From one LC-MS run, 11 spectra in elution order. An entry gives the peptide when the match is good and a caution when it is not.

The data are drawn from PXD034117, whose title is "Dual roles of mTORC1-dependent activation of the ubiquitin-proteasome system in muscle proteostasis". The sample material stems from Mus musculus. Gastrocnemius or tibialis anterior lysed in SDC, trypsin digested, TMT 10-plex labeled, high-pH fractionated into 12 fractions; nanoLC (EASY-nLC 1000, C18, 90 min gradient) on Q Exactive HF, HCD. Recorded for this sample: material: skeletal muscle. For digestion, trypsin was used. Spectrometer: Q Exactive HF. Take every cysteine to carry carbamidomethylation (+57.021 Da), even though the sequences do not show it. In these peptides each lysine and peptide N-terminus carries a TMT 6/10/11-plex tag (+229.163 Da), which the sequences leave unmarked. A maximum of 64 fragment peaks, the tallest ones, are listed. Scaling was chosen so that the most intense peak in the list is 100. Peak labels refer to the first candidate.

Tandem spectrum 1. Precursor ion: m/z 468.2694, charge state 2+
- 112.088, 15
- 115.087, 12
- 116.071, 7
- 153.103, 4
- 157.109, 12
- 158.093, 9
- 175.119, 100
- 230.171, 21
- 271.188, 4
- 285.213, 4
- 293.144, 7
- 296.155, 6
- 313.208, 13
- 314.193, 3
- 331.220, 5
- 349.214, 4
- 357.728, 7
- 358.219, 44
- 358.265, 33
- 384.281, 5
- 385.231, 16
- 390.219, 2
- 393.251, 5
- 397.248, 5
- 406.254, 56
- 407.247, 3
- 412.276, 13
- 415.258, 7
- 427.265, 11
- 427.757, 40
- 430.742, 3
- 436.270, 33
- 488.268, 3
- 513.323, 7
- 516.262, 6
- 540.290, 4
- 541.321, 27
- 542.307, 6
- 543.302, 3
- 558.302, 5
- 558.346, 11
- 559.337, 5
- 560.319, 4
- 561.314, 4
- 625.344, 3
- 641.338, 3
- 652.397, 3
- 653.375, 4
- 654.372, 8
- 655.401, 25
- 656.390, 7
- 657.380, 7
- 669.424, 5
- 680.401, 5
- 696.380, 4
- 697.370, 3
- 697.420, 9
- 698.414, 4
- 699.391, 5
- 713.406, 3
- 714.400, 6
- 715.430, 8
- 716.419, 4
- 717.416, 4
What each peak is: no assignments
What it could be: unassigned

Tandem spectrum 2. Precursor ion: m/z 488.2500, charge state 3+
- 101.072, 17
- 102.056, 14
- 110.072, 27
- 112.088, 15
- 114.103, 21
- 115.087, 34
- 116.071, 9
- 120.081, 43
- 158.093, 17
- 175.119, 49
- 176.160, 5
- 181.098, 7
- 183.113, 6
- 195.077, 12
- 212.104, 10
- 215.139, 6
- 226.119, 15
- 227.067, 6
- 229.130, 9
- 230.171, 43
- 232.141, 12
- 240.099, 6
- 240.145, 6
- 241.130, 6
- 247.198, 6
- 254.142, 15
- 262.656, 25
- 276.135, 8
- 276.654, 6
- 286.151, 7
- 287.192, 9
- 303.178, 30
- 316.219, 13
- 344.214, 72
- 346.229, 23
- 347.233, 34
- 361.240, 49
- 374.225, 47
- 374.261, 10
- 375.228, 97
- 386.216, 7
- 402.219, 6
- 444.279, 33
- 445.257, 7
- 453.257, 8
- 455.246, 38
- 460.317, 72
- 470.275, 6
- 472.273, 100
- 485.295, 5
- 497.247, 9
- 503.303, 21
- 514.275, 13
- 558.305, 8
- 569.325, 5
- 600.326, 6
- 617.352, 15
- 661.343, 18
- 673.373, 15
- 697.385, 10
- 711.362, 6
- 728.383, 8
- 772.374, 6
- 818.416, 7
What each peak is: no assignments
What it could be: no reliable match

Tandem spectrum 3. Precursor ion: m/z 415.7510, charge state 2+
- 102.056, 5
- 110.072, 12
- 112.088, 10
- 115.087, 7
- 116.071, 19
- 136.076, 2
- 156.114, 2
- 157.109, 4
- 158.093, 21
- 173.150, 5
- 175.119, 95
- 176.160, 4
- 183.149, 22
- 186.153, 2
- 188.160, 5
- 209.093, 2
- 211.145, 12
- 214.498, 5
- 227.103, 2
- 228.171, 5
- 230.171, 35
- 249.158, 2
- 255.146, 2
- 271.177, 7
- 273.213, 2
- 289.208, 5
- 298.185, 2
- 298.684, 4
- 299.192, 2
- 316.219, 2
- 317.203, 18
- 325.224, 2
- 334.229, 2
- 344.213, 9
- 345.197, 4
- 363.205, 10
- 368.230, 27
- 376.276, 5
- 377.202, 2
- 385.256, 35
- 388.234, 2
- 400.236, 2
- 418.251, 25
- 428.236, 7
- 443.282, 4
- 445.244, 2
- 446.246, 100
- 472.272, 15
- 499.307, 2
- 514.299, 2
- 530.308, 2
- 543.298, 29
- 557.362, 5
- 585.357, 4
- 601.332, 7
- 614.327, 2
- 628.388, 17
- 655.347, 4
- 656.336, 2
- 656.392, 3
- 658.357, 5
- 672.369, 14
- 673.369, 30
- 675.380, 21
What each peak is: no assignments
What it could be: unknown

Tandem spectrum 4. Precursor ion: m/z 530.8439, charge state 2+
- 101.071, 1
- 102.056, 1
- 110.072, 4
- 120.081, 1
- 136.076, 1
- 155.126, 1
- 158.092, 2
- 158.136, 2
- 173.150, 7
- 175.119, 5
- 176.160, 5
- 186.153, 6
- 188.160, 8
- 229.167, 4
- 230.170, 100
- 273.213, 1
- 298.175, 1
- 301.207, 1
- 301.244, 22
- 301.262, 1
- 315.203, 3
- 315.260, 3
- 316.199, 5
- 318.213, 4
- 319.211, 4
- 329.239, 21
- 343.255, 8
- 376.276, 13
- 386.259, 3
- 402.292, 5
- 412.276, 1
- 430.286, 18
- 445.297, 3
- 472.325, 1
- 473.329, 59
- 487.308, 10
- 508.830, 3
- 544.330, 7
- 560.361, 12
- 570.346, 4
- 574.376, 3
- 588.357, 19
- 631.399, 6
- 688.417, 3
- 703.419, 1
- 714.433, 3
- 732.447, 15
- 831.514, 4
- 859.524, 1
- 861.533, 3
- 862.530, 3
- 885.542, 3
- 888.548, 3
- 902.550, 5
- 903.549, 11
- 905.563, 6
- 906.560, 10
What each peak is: no assignments
What it could be: no confident match

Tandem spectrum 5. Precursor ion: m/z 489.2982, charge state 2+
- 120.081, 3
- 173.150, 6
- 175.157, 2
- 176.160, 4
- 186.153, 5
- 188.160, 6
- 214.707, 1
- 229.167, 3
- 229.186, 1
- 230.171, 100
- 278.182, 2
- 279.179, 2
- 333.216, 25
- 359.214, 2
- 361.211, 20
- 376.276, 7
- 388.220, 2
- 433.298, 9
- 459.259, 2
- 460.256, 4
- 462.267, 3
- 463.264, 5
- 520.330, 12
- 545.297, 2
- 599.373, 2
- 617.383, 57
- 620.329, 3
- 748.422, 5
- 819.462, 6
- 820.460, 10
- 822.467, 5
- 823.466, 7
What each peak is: no assignments
What it could be: unidentified

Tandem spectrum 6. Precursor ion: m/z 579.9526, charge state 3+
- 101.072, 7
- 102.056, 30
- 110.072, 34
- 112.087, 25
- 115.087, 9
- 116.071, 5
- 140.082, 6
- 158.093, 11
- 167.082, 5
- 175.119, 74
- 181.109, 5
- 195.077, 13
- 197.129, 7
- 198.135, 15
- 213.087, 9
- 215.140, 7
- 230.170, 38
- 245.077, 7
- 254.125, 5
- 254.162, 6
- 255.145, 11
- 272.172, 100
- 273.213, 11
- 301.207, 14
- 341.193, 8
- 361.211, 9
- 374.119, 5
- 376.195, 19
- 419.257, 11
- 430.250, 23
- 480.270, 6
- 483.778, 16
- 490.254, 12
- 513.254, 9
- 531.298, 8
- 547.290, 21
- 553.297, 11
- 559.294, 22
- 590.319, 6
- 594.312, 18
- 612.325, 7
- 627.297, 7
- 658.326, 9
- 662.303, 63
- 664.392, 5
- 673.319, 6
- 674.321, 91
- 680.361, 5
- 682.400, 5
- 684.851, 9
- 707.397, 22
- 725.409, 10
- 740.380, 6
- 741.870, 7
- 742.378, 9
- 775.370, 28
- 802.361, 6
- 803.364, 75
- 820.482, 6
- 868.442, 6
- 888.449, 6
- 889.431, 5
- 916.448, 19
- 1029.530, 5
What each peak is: no assignments
What it could be: unassigned

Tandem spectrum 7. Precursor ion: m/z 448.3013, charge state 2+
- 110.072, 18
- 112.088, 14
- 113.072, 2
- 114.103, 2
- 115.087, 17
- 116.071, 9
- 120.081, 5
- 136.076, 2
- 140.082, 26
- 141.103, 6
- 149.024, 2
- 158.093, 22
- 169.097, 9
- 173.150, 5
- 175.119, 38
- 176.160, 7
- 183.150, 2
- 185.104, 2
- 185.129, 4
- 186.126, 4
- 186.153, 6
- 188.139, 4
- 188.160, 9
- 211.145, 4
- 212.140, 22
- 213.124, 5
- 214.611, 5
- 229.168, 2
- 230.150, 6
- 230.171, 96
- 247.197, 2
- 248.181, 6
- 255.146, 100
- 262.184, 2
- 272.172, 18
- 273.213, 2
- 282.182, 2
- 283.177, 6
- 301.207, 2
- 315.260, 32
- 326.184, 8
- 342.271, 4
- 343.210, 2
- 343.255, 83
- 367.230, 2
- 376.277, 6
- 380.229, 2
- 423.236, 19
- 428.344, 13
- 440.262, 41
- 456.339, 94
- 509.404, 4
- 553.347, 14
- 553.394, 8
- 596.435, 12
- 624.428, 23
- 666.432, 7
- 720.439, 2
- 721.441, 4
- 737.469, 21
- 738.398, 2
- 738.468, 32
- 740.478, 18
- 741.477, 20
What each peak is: no assignments
What it could be: no peptide assigned

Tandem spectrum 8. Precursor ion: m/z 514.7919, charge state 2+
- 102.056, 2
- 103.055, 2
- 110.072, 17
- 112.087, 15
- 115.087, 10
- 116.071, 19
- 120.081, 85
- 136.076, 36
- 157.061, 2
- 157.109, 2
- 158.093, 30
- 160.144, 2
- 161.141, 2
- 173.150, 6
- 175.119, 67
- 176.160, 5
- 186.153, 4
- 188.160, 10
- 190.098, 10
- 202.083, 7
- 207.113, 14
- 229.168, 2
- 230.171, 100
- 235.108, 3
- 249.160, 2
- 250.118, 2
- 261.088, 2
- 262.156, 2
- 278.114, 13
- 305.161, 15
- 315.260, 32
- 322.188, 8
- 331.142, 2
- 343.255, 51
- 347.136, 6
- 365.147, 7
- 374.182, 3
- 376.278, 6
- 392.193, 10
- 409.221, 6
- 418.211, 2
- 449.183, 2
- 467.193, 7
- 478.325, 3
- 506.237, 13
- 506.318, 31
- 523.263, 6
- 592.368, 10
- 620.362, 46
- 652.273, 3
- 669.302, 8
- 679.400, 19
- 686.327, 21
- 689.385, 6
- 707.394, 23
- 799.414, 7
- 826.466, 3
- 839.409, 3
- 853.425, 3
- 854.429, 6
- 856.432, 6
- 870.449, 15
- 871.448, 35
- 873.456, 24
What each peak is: no assignments
What it could be: no reliable match

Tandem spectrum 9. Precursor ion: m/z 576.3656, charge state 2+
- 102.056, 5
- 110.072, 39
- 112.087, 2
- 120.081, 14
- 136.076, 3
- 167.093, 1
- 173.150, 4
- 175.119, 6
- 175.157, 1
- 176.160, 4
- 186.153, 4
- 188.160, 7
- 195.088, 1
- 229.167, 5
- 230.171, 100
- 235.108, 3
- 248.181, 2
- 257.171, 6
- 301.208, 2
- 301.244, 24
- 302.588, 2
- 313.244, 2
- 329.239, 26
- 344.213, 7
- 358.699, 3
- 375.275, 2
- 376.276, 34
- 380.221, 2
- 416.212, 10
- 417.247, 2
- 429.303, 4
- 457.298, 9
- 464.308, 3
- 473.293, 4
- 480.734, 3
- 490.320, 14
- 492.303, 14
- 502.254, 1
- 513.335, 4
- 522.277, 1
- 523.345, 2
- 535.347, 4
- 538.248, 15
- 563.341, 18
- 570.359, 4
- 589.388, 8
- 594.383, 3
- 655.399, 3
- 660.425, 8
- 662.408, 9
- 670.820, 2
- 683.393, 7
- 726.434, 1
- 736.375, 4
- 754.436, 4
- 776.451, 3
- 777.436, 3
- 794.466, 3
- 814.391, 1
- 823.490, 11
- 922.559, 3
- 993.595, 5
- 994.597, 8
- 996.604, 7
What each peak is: 376.28: y1, 523.35: y2, 594.38: y3, 344.21: b2, 457.30: b3, 776.45: b6, 429.30: a3, 120.08: Imm-F, 230.17: cleaved tag
What it could be:
* GGLTAFK (40%)
* anything else (60%)

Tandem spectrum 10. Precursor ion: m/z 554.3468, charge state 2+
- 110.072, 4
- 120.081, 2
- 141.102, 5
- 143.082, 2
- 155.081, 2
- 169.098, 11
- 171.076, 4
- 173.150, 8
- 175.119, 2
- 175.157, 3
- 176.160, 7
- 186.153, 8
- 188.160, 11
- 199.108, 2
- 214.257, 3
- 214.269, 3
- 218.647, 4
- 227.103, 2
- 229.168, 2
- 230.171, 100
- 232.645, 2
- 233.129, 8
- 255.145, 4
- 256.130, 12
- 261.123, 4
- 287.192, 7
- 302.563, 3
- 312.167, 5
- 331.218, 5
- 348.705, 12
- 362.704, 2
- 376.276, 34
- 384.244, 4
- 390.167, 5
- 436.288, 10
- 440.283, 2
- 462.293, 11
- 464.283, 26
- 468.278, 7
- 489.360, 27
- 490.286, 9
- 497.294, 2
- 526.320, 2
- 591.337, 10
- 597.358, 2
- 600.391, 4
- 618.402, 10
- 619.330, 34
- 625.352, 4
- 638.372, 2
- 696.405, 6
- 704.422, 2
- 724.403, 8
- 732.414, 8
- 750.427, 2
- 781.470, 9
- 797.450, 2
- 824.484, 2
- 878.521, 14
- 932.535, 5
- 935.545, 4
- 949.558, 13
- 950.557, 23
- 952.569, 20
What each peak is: no assignments
What it could be: no reliable match

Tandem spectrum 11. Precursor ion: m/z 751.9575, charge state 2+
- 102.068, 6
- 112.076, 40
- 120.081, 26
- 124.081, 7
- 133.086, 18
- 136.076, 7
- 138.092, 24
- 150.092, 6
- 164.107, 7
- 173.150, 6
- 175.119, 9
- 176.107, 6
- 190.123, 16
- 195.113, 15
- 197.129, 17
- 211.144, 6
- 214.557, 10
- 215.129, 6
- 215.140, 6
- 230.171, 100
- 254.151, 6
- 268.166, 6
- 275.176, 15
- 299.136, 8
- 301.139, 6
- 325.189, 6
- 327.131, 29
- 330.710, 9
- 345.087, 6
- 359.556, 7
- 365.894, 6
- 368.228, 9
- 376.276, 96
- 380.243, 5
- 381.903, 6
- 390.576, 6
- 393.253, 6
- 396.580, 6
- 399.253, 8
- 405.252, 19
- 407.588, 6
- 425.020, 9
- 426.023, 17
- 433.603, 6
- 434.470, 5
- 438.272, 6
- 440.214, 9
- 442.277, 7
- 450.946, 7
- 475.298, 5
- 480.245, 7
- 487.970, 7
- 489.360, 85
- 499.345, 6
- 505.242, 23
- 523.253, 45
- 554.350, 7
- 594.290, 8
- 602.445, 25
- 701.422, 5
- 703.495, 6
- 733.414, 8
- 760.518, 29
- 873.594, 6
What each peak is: no assignments
What it could be: unidentified